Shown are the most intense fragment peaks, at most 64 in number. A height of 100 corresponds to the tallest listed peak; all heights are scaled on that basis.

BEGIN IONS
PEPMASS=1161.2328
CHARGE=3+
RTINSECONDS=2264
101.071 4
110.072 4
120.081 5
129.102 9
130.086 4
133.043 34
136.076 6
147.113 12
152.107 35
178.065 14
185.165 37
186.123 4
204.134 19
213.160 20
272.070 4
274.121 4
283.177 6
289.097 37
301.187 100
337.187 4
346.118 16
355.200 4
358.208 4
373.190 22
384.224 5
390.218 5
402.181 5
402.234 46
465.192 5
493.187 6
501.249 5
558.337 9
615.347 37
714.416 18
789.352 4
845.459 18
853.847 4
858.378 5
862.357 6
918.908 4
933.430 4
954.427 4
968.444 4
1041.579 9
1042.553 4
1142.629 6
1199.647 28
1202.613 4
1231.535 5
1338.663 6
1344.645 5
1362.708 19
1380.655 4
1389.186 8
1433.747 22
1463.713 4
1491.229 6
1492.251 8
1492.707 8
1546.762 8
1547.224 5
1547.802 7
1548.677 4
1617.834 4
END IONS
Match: VIC[Carbamidomethyl]QGFTGSQGTFHSEQAIAYGTK[Crotonyl]MVGGVTPGK [very strong]
Modifications: carbamidomethylation on C3 and crotonylation on K24
Elemental formula: C153H237N41O48S2
Calculated mass: 3480.6806 Da
Matched intensity: 78%
Backbone bonds with an ion: 19 of 32
Source protein: Succinate--CoA ligase [ADP-forming] subunit alpha (sucD, P0AGF1)
Position in protein: 11-43
Protein's organism: Escherichia coli
Precursor neutral mass: 3480.677 Da
Stretches of unproven order: V1-I2, G5-F6, G8-Q10, G11-A18, G27-V29
Annotation: 301.187 y3, 402.234 y4, 615.347 y7, 289.097 C[Carbamidomethyl]Q internal, 185.165 a2, 133.043 imm C(cam), 1199.647 y12, 1433.747 y14, 373.190 b3, 213.160 b2, 1362.708 y13, 204.134 y2, 714.416 y8, 845.459 y9, 346.118 C[Carbamidomethyl]QG internal, 147.113 y1, 129.102 y1-H2O, 1041.579 y10, 1389.186 y27²⁺, 1142.629 y11, 283.177 y3-H2O, 1491.229 y29²⁺, 136.076 imm Y, 1338.663 y26²⁺, 493.187 C[Carbamidomethyl]QGF internal, 402.181 IC[Carbamidomethyl]Q internal, 384.224 y4-H2O, 120.081 imm F, 501.249 b4, 110.072 imm H, 274.121 IC[Carbamidomethyl] internal, 337.187 GTK[Crotonyl]-H2O internal, 186.123 y2-H2O, 968.444 b18²⁺, 355.200 GTK[Crotonyl] internal, 130.086 y1-NH3, 101.071 imm Q, 1202.613 y23²⁺

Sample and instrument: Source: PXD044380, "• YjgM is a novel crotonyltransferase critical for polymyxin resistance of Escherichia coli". Sample species: Escherichia coli. Conditions of this sample: material: whole-cell protein; genotype: wild type; extract: crotonyl-lysine peptide enrichment. Protein cleavage by trypsin. Mass spectrometer Q Exactive, fragmentation HCD.